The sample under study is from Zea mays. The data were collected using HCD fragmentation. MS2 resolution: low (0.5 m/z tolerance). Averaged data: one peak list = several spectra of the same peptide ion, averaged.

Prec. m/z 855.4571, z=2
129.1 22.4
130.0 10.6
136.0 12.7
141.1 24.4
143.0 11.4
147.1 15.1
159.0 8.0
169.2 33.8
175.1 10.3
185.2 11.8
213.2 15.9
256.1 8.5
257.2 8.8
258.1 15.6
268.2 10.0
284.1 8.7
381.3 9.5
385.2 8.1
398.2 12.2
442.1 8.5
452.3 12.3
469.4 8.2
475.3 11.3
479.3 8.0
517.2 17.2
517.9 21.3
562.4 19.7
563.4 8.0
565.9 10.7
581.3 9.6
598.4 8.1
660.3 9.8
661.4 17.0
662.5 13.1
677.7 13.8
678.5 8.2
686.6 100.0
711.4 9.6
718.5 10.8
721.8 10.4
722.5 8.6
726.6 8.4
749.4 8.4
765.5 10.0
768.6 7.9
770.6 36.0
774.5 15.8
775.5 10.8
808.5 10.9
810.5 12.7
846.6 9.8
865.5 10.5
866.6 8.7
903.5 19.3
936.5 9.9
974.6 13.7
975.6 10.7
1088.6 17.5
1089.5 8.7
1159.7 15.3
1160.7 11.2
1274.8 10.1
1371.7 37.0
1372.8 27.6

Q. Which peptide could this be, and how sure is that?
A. AVPAPDANAELVSSLQK - 0.99

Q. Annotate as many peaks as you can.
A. 129.1 -> y1-18, 143.0 -> a2, 147.1 -> y1, 257.2 -> y2-18, 268.2 -> b3, 452.3 -> y8^2, 475.3 -> y4, 562.4 -> y5, 563.4 -> y5 isotope, 661.4 -> y6, 686.6 -> y13^2, 770.6 -> y15^2, 774.5 -> y7, 846.6 -> precursor-18^2, 903.5 -> y8, 936.5 -> b10, 974.6 -> y9, 975.6 -> y9 isotope, 1088.6 -> y10, 1089.5 -> y10 isotope, 1159.7 -> y11, 1160.7 -> y11 isotope, 1274.8 -> y12, 1371.7 -> y13, 1372.8 -> y13 isotope

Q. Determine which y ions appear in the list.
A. y1, y4, y5, y6, y7, y8, y9, y10, y11, y12, y13 and y15.